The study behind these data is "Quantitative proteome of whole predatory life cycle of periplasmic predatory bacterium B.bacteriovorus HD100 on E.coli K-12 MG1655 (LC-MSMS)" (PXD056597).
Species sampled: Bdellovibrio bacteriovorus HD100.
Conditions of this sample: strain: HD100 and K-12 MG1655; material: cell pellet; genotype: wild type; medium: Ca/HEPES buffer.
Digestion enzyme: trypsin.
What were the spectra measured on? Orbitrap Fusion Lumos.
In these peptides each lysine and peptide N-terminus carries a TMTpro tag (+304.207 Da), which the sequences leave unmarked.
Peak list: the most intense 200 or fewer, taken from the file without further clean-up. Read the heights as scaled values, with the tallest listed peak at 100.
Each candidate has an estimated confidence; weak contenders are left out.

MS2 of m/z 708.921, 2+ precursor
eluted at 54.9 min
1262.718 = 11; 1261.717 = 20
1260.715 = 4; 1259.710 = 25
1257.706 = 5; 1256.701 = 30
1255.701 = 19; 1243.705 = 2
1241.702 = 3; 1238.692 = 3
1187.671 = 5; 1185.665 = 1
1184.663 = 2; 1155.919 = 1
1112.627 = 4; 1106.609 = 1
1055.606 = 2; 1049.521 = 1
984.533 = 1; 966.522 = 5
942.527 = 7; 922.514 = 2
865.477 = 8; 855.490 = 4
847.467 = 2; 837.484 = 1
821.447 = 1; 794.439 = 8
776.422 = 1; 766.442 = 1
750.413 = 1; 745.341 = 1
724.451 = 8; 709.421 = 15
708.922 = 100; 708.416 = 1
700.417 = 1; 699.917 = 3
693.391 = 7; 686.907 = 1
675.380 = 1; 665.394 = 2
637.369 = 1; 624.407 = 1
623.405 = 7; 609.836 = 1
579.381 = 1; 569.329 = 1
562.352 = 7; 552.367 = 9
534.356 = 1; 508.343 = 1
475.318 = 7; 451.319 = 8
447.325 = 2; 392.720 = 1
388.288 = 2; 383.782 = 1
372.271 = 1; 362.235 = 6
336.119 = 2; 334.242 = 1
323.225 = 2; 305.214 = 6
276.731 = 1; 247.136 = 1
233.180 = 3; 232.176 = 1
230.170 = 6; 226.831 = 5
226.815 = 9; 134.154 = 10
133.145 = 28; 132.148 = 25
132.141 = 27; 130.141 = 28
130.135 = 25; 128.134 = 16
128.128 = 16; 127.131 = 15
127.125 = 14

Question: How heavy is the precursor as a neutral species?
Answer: 1415.827 Da, found by subtracting 1.00728 from the m/z and multiplying the difference by 2.

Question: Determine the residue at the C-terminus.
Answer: Lysine, symbol K.

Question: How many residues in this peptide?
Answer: Residues: 8.

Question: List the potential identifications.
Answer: GLSMTATK
Probability correct: 0.99

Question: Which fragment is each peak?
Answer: 127.125 tag reporter | 127.131 tag reporter | 128.128 tag reporter | 128.134 tag reporter | 130.135 tag reporter | 130.141 tag reporter | 132.141 tag reporter | 132.148 tag reporter | 133.145 tag reporter | 134.154 tag reporter | 305.214 tag ion | 334.242 a1 | 362.235 b1 | 447.325 a2 | 451.319 y1 | 475.318 b2 | 534.356 a3 | 552.367 y2 | 562.352 b3 | 623.405 y3 | 624.407 y3 isotope | 665.394 a4 | 675.380 b4-H2O | 693.391 b4 | 699.917 p-H2O^2+ | 700.417 p-H2O^2+ isotope | 708.922 p^2+ | 709.421 p^2+ isotope | 724.451 y4 | 766.442 a5 | 776.422 b5-H2O | 794.439 b5 | 837.484 y5-H2O | 847.467 b6-H2O | 855.490 y5 | 865.477 b6 | 942.527 y6 | 966.522 b7 | 1055.606 y7

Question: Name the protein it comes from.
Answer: Xanthine dehydrogenase, C-terminal subunit (xdhB, Q6MJY2), residues 428 to 435.